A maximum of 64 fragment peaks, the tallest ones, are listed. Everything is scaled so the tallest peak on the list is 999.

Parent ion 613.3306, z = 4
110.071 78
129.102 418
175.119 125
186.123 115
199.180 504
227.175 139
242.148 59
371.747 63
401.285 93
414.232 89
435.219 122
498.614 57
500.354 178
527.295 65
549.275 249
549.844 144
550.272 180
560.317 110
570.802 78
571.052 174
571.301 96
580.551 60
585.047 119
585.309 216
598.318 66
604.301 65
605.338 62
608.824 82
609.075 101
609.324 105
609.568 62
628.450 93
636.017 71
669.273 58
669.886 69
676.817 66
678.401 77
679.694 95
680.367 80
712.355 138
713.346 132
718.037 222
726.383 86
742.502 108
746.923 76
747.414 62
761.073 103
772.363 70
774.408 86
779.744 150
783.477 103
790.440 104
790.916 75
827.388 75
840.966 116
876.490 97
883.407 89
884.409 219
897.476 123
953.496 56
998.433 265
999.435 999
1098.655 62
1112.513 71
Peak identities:
175.119 y1 +R
401.285 y3 +LL
500.354 y4 +V
628.450 y5 +K
742.502 y6 +N
371.747 y6 2+
549.844 y9 2+ +PMK
678.401 y11 2+ +QE
746.923 y12 2+ +H
790.440 y13 2+ +S
527.295 y13 3+
560.317 y14 3+ +V
897.476 y15 2+ +D
679.694 y17 3+ +GW
718.037 y18 3+ +D
570.802 y19 4+ +K
779.744 y20 3+ +G
414.232 b4
772.363 b7 +GWD
676.817 b12 2+
669.886 y11-NH3 2+
608.824 parent-H2O 4+
609.075 parent-NH3 4+
110.071 immonium H
571.052 y19 4+ M+1
571.301 y19 4+ M+2
609.324 parent-NH3 4+ M+1
Plausible peptides:
* LGKDGWDVSHQEPMKNKVLLR: 99%
Chemical formula: C108H176N32O31S; Calculated monoisotopic mass: 2449.2900 Da; Precursor mass error: +1.3 ppm; Matched intensity: 34%; Source protein: Non-specific serine/threonine protein kinase (Amuc_1769, B2UMN1); Protein's organism: Akkermansia muciniphila; Measured neutral mass: 2449.293 Da; Order not fixed by the main ion series: G5-W6, Q11-E12, P13-K15

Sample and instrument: The sample was prepared from Akkermansia muciniphila ATCC BAA-835. The sample: strain: MucT (ATCC BAA-835); material: cells; medium: basal medium; treatment: vehicle control; time: 21 h. Enzyme: trypsin. These are HCD spectra acquired on Orbitrap Exploris 480.